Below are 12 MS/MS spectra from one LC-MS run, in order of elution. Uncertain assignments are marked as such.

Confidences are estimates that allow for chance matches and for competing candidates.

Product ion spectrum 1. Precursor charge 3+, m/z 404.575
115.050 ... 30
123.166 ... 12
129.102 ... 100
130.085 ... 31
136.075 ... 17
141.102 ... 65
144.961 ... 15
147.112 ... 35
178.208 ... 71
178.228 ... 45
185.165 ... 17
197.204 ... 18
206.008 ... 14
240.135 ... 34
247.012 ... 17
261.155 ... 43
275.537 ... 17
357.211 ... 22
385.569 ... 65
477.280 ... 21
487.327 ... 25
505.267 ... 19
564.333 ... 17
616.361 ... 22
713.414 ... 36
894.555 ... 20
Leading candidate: KQK[GG]PELLNK - more likely than not; else K[GG]QKPELLNK - less likely
Positional isomers that this scan does not fully resolve.
Peak labels under the best match:
147.112	y_1 +K
261.155	y_2 +N
487.327	y_4 +LL
616.361	y_5 +E
713.414	y_6 +P
357.211	y_6^2
129.102	y_1-H2O
130.085	y_1-NH3
240.135	b_2-NH3

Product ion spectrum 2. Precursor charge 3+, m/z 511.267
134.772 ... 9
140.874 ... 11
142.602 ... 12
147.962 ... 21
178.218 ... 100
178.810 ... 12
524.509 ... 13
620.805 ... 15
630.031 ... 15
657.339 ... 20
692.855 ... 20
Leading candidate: FAETQPKK[GG]DTPR - less likely; else FAETQPK[GG]KDTPR - less likely
Positional isomers that this scan does not fully resolve.
Peak labels under the best match:
657.339	y_10^2
692.855	y_11^2 +A

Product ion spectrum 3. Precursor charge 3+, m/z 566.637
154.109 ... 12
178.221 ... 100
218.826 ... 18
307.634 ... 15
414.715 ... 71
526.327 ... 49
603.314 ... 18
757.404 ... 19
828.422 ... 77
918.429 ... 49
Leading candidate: WK[GG]QLSLPQQEAQK - highly likely
Peak labels:
603.314	y_5
828.422	y_7 +PQ
414.715	y_7^2
757.404	b_5

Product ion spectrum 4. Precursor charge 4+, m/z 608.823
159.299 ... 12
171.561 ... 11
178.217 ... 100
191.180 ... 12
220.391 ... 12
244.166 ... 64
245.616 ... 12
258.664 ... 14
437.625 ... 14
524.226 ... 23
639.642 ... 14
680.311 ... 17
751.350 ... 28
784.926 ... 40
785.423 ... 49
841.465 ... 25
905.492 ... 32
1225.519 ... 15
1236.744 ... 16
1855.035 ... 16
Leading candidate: GHNTNVGAIVFHPK[GG]STVSLDPK - highly likely
Peak labels:
244.166	y_2 +PK
784.926	y_13^2
841.465	y_14^2 +I
905.492	y_16^2 +GA
524.226	b_5
680.311	b_7 +VG
751.350	b_8 +A
785.423	y_13^2+i

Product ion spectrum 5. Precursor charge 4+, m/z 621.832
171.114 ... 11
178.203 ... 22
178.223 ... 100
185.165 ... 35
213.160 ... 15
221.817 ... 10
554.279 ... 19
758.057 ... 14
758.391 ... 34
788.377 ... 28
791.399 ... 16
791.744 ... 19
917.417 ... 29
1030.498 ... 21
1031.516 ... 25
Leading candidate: LVAVSK[GG]TKPADMVIEAYGHGQR - less likely; else LVAVSKTK[GG]PADMVIEAYGHGQR - less likely
Positional isomers that this scan does not fully resolve.
Peak labels under the best match:
554.279	y_5
788.377	y_7 +AY
917.417	y_8 +E
1030.498	y_9 +I
758.057	y_20^3
213.160	b_2 +LV
185.165	a_2
171.114	internal VA
758.391	y_20^3+i

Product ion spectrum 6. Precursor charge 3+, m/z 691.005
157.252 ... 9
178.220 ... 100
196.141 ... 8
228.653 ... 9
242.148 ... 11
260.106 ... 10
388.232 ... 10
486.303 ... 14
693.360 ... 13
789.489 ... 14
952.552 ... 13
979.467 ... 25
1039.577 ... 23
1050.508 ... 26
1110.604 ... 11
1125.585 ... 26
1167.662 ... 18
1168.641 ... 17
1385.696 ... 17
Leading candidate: LQDEEASMGASYSK[GG]SLIK - highly likely
Peak labels:
789.489	y_6
952.552	y_7 +Y
1039.577	y_8 +S
1110.604	y_9 +A
1385.696	y_12 +SMG
693.360	y_12^2
979.467	y_17^2
242.148	b_2 +LQ
260.106	internal MGA

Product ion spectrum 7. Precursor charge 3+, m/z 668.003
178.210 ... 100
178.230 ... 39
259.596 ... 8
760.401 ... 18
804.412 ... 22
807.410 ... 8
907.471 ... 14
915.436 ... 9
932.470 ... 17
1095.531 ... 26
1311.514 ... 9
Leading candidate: K[GG]FLQEFYQDDELGKK - highly likely
Peak labels:
804.412	y_7
932.470	y_8 +Q
1095.531	y_9 +Y
760.401	b_5
907.471	b_6 +F
915.436	y_8-NH3

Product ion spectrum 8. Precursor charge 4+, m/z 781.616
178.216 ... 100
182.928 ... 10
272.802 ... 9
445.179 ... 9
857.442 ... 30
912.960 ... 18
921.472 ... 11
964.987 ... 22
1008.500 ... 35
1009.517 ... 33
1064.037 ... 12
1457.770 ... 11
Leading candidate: EEEEAFASSQSSQGAQSLTFSK[GG]FEEKK - less likely; else EEEEAFASSQSSQGAQSLTFSKFEEK[GG]K - less likely
Positional isomers that this scan does not fully resolve.
Peak labels under the best match:
1009.517	y_7
1457.770	y_11
857.442	y_14^2 +GAQ
921.472	y_15^2 +Q
964.987	y_16^2 +S
1008.500	y_17^2 +S
912.960	y_15-NH3^2

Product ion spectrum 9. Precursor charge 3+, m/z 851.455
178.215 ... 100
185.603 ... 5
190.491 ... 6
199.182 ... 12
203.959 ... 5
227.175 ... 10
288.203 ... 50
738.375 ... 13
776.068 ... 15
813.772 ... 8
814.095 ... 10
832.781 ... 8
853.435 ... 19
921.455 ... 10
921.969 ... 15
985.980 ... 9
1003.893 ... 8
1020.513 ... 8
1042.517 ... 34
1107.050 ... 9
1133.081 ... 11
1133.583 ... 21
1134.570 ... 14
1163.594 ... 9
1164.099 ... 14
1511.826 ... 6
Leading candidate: IIIK[GG]EHPVIESHPDNALEDLR - highly likely
Peak labels:
288.203	y_2 +LR
1042.517	y_9
921.455	y_16^2
985.980	y_17^2 +E
1107.050	y_18^2 +K[GG]
1163.594	y_19^2 +I
776.068	y_19^3
227.175	b_2 +II
1133.081	b_19^2
199.182	a_2
1133.583	b_19^2+i
1164.099	y_19^2+i

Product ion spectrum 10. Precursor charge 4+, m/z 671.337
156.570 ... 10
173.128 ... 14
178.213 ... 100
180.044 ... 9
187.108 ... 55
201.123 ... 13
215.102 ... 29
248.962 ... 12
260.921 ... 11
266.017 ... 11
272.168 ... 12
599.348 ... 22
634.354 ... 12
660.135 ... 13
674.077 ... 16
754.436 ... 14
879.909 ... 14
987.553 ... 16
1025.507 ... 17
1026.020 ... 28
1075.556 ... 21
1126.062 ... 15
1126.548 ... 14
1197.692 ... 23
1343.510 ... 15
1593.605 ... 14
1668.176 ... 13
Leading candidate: DVAFTVGEGEDHDIPIGIDK[GG]ALEK - about even; else DVAFTVGEGEDHDIPIGIDKALEK[GG] - less likely
Positional isomers that this scan does not fully resolve.
Peak labels under the best match:
987.553	y_8
1197.692	y_10 +PI
599.348	y_10^2
1025.507	y_18^2
215.102	b_2 +DV
187.108	a_2

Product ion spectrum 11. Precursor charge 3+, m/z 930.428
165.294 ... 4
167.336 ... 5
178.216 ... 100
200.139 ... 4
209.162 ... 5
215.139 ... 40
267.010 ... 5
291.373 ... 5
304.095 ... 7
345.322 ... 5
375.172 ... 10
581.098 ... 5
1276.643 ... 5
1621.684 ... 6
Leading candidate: DMGYGNWISKPQEEK[GG]NFYLC[Carbamidomethyl]PV - less likely; else DMGYGNWISK[GG]PQEEKNFYLC[Carbamidomethyl]PV - less likely
Positional isomers that this scan does not fully resolve.
Peak labels under the best match:
215.139	y_2 +PV
375.172	y_3 +C[Carbamidomethyl]
304.095	b_3 +DMG

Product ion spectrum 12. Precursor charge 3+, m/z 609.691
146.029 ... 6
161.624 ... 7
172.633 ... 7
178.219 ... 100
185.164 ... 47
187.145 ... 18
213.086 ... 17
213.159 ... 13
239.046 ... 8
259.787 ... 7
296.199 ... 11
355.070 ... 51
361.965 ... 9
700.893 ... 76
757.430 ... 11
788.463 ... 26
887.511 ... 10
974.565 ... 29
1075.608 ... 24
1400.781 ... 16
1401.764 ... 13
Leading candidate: LVTLPDITSVAK[GG]SLGAK - more likely than not; else LVTLPDITSVAKSLGAK[GG] - less likely
Positional isomers that this scan does not fully resolve.
Peak labels under the best match:
788.463	y_7
974.565	y_9 +SV
1075.608	y_10 +T
1400.781	y_13 +PDI
700.893	y_13^2
757.430	y_14^2 +L
213.159	b_2 +LV
296.199	b_3-H2O
185.164	a_2
213.086	internal PD

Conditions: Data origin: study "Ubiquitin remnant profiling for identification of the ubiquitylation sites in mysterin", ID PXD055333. The sample is from Homo sapiens. Sample details: strain: HEK293T; material: cells; extract: K-ε-GG ubiquitin remnant peptide enrichment. The proteins had been digested by trypsin. The mass spectrometer used was Orbitrap Fusion Lumos, with HCD as the fragmentation method.